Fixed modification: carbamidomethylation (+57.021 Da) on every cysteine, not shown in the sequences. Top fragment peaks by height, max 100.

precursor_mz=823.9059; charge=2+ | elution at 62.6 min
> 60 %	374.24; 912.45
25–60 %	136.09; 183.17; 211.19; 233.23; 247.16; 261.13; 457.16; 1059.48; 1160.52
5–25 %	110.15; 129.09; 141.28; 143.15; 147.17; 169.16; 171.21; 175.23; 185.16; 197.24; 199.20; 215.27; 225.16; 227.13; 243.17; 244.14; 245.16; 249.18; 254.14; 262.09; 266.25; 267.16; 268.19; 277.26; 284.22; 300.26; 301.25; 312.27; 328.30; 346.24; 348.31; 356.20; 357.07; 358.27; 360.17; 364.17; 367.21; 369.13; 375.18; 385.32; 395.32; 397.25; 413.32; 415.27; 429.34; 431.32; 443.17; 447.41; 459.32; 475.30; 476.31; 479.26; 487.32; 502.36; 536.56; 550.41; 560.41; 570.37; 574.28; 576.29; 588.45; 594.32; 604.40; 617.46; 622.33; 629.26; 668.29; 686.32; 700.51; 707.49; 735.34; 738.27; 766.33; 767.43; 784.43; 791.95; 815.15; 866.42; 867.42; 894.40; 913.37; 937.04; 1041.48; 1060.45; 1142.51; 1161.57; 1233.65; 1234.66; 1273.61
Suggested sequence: LPYITFPEGSEEHK
Certainty: confident, 99%
Alternatives: none found
Chemical formula: C76H111N17O24; Cleavages seen: 11 of 13; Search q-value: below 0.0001; Observed mass: 1645.797 Da; Order not fixed by the main ion series: P7-E8, S10-E11
Ion assignments: {"y(1)": 147.17, "y(2)": 284.22, "y(3)": 413.32, "y(5)": 629.26, "y(6)": 686.32, "y(8)": 912.45, "y(9)": 1059.48, "y(10)": 1160.52, "y(11)": 1273.61, "y(13)²⁺": 767.43, "b(2)": 211.19, "b(3)": 374.24, "b(4)": 487.32, "b(5)": 588.45, "b(6)": 735.34, "y(1)-H2O": 129.09, "y(2)-H2O": 266.25, "y(6)-H2O": 668.29, "y(8)-H2O": 894.40, "y(9)-H2O": 1041.48, "y(10)-H2O": 1142.51, "b(3)-H2O": 356.20, "b(5)-H2O": 570.37, "a(2)": 183.17, "a(3)": 346.24, "a(4)": 459.32, "a(5)": 560.41, "a(6)": 707.49, "p-H2O²⁺": 815.15, "imm H": 110.15, "imm Y": 136.09, "b(3) 13C": 375.18, "y(8) 13C": 913.37, "y(9) 13C": 1060.45, "y(10) 13C": 1161.57}

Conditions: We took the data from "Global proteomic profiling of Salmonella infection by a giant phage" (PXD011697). Conditions of this sample: organism: Salmonella enterica serovar Typhimurium; material: cells; medium: M9CA medium with glucose. The digesting enzyme was trypsin. The mass spectrometer was Orbitrap Fusion Lumos. Fragment m/z values are accurate only to about 0.5.